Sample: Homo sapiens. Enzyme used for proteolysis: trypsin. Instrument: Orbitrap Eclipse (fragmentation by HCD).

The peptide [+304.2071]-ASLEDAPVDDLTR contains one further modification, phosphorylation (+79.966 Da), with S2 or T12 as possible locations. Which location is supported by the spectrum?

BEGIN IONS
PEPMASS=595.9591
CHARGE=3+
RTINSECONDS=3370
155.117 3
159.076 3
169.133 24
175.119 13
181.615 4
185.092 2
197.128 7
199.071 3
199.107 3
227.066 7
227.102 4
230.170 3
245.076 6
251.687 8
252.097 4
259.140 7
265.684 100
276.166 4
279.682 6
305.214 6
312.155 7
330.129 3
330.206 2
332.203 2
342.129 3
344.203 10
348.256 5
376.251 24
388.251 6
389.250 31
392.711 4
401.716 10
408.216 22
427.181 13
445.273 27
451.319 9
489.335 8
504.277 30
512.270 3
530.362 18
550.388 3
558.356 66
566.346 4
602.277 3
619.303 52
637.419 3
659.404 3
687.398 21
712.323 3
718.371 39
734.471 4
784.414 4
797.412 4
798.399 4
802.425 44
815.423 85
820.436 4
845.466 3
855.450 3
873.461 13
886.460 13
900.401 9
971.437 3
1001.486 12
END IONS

The site is S2: [+304.2071]-AS[+79.9663]LEDAPVDDLTR. S2 accounts for y5 at 619.303, y6 at 718.371 and y7 at 815.423, which T12 cannot do.

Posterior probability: 0.99
Matched peaks:
175.119  y1 +R
276.166  y2 +T
389.250  y3 +L
504.277  y4 +D
619.303  y5 +D
718.371  y6 +V
815.423  y7 +P
408.216  y7^2
886.460  y8 +A
1001.486  y9 +D
376.251  b1 +[+304.2071]-A
900.401  b5
971.437  b6 +A
259.140  y2-NH3
602.277  y5-NH3
797.412  y7-H2O
798.399  y7-NH3
445.273  b2-H3PO4
558.356  b3-H3PO4
687.398  b4-H3PO4
802.425  b5-H3PO4
873.461  b6-H3PO4
348.256  a1
169.133  internal PV-CO
197.128  internal PV
227.066  internal ED-H2O
245.076  internal ED
312.155  internal PVD
330.129  internal VDD
427.181  internal PVDD
305.214  tag ion